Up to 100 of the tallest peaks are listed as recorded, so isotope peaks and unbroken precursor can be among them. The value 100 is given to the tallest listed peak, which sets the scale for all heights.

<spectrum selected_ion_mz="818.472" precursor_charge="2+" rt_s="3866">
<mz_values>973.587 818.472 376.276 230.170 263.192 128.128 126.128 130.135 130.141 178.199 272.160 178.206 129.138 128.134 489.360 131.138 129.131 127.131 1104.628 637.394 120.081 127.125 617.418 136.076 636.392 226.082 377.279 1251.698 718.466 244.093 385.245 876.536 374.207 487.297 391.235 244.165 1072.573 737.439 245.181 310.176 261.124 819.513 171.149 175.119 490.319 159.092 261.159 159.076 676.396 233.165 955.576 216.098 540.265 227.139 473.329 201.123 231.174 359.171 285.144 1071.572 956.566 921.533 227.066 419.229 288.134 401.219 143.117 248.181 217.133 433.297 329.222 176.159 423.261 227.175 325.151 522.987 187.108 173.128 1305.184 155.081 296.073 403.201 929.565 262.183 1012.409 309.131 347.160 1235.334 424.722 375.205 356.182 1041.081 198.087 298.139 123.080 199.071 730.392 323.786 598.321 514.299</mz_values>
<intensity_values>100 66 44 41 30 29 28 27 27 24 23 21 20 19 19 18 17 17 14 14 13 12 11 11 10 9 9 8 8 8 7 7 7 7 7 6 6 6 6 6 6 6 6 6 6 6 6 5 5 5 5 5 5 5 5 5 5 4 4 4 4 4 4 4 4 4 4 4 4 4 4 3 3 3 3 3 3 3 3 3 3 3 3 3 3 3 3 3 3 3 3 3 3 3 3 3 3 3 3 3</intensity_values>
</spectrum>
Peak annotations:
376.276 y1
489.360 y2
617.418 y3
718.466 y4
876.536 y6
973.587 y7
487.297 y7^2
1104.628 y8
1251.698 y9
159.076 b2
272.160 b3
385.245 b4
955.576 y7-18
956.566 y7-17
514.299 b5-18
244.165 a3
818.472 precursor^2
598.321 int(PGTTQL)
120.081 immonium F
230.170 tag ion
126.128 reporter ion
127.125 reporter ion
127.131 reporter ion
128.128 reporter ion
128.134 reporter ion
129.131 reporter ion
129.138 reporter ion
130.135 reporter ion
130.141 reporter ion
131.138 reporter ion
231.174 tag ion 13C
377.279 y1 13C
Peptide: TGIIFMPGTTQLK[TMT6plex] (confidence 0.99)
Modifications: a TMT 6/10/11-plex tag on K13; Chemical formula: C72[13C]4H127N16[15N]O20S; Calculated mass: 1634.9269 Da; Explained intensity: 62%; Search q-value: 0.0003; Protein: Acyl-coenzyme A synthetase ACSM1, mitochondrial (Acsm1, Q91VA0); Protein positions: 130-142; Measured neutral mass: 1634.929 Da

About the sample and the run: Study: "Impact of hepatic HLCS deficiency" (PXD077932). The sample was obtained from Mus musculus. The sample: run type: fraction series; material: liver; genotype: Hlcs floxed; time: 24 h fasted; tmt mix: eGFP-injected control and iCre-injected Hlcs liver knockout; fraction: 23. Peptides were generated by digestion with trypsin. Mass spectrometer: Orbitrap Fusion Lumos. Fragmentation method: HCD.